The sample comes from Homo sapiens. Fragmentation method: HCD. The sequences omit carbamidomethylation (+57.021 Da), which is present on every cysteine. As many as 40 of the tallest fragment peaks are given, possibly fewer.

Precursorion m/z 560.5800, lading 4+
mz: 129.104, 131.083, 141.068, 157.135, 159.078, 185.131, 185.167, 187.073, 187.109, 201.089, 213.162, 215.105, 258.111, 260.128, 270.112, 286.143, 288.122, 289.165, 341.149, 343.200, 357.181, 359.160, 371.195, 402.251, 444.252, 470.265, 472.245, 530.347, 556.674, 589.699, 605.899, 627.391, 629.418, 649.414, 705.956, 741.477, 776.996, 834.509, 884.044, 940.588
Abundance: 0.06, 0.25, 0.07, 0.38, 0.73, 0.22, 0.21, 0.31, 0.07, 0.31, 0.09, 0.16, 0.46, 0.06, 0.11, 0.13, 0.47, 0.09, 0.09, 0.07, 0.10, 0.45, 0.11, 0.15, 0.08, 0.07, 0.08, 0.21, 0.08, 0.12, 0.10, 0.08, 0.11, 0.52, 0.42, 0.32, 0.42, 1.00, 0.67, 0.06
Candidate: TGEAIVDAALSALRQLVKDRL
Confidence in the match: 0.60
Runners-up: none of these (0.40)
Neutral mass: 2238.291 Da
Peak labels: a2 131.083 | b2-H2O 141.068 | b2 159.078 | a3 260.128 | b3-H2O 270.112 | b3 288.122 | b4-H2O 341.149 | int(VKD) 343.200 | b4 359.160 | int(GEAI) 371.195 | b5 472.245